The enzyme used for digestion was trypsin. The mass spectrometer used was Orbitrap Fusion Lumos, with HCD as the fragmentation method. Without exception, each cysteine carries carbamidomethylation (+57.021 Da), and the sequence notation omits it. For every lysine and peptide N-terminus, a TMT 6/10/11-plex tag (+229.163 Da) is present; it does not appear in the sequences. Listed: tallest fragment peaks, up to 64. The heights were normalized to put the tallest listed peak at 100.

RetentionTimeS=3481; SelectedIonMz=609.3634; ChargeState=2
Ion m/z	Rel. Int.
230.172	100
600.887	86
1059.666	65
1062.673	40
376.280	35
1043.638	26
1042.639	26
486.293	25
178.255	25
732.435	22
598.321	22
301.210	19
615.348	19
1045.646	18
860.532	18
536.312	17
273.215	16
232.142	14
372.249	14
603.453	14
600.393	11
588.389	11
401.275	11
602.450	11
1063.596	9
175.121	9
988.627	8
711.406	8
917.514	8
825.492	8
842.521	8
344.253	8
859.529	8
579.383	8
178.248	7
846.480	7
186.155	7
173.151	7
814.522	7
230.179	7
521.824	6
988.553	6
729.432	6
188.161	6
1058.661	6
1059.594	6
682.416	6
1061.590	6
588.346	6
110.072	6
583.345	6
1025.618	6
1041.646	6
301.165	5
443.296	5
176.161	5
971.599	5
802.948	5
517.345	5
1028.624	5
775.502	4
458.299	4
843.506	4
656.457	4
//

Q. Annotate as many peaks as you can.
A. y1 at 376.280 | y2 at 536.312 | y4 at 732.435 | y5 at 846.480 | y6 at 917.514 | b1 at 301.210 | b2 at 372.249 | b3 at 486.293 | b4 at 583.345 | b5 at 682.416 | a1 at 273.215 | a2 at 344.253 | a3 at 458.299 | tag ion at 230.172

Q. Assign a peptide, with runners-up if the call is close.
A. AANPVCK (firm, 99%)